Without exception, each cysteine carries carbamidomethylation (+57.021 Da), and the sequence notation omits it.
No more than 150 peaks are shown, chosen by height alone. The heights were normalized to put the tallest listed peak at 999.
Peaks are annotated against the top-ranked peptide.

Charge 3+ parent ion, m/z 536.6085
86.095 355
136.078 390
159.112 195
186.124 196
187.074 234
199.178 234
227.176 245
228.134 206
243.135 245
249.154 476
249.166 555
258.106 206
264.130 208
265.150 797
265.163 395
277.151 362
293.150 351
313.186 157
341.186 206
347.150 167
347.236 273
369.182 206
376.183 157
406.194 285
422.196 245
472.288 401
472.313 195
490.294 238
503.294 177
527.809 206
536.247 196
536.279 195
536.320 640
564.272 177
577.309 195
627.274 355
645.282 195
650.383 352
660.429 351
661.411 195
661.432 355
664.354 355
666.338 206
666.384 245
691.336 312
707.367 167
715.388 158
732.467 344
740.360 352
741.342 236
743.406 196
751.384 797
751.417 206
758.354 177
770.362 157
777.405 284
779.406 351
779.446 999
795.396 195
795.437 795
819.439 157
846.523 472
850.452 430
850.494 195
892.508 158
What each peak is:
751.38,y7
850.45,y8
86.10,immonium L/I
627.27,b7-H2O
664.35,y6
740.36,b8-H2O
490.29,y4
741.34,b8-NH3
187.07,b2
577.31,y5
645.28,b7
758.35,b8
Sequences that fit:
* DANVSGTLVSSSTLEK (fairly confident)
Chemical formula: C66H114N18O28; Monoisotopic mass: 1606.8050 Da; Error: -0.8 ppm; Cleavages seen: 7 of 15; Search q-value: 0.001; Source protein: PRKC apoptosis WT1 regulator protein (PAWR, Q96IZ0); Protein positions: 255-270; Organism: Homo sapiens; Neutral mass: 1606.804 Da; Order not fixed by the main ion series: D1-A2, N3-T7, T13-K16

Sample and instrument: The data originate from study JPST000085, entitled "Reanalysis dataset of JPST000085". The sample comes from Homo sapiens. Sample details: strain: 585A1 induced pluripotent stem cell line; material: cells. The digest was prepared with trypsin. Instrument for these spectra: TripleTOF 5600.